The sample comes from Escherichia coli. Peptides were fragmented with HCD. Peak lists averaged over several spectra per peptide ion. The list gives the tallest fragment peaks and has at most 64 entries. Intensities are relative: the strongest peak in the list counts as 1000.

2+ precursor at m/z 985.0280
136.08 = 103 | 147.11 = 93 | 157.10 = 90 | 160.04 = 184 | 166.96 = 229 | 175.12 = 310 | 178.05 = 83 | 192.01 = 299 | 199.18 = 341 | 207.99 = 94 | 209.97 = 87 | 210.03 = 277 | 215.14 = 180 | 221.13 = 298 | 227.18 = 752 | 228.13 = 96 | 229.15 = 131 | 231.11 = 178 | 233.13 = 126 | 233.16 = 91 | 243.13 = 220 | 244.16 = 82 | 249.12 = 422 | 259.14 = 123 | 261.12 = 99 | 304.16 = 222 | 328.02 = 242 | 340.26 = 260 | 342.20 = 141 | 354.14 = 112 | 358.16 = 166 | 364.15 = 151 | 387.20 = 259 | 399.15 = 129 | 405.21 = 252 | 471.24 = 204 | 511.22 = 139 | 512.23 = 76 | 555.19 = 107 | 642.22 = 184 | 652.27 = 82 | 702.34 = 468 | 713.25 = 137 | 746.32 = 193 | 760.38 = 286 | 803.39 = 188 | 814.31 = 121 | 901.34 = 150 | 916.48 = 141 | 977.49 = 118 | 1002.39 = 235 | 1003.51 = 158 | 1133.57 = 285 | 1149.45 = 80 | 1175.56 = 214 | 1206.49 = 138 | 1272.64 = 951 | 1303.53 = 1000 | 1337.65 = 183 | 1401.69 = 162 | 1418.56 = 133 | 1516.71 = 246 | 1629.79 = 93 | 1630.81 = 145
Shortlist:
1. ILILDEPTASLTPAETER | 99%
PTMs: none; Chemical formula: C86H145N21O31; Share of listed intensity explained: 40%; Bond coverage: 12 of 17; Taxon: Escherichia coli; Order not fixed by the main ion series: P7-A9, P13-E15
Assignments:
175.12,y1
199.18,a2
227.18,b2
304.16,y2
340.26,b3
342.20,internal ILD
358.16,internal LDE
387.20,y3-H2O
405.21,y3
471.24,internal ILDE
702.34,y6
803.39,y7
916.48,y8
1003.51,y9
1272.64,y12
1401.69,y13
1516.71,y14
1629.79,y15
1630.81,y15 iso1